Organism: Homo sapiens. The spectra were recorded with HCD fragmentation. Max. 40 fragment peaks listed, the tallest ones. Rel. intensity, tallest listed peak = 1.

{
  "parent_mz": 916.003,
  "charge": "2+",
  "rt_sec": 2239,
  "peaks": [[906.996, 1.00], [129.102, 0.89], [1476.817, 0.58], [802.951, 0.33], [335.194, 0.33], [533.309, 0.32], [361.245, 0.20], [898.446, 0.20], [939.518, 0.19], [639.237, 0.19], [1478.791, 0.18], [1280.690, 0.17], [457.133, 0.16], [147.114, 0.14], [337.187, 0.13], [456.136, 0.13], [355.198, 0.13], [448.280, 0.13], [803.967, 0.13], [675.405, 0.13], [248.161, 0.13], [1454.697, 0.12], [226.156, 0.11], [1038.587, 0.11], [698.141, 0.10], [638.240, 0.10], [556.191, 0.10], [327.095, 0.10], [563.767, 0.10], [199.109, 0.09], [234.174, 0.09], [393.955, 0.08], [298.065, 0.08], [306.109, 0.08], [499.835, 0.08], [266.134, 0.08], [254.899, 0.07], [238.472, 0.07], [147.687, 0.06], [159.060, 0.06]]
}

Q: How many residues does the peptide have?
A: A total of 16 residues.

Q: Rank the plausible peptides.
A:
1) EPKPVNQVYTVQISTK (very high, 99%)

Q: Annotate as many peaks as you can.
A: 906.996 p-18^2 | 129.102 y1-18 | 1476.817 y13 | 802.951 y14^2 | 335.194 y3 | 533.309 b5-18 | 939.518 y8 | 1478.791 b13-18 | 1280.690 y11 | 147.114 y1 | 337.187 b3-18 | 355.198 b3 | 448.280 y4 | 675.405 y6 | 248.161 y2 | 226.156 internal-PK | 1038.587 y9 | 199.109 a2

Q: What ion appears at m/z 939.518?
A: The ion y8 accounts for m/z 939.518: the last 8 residues (YTVQISTK), charge 1+.

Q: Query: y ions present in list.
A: y1, y2, y3, y4, y6, y8, y9, y11, y13 and y14.

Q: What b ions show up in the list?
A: b3.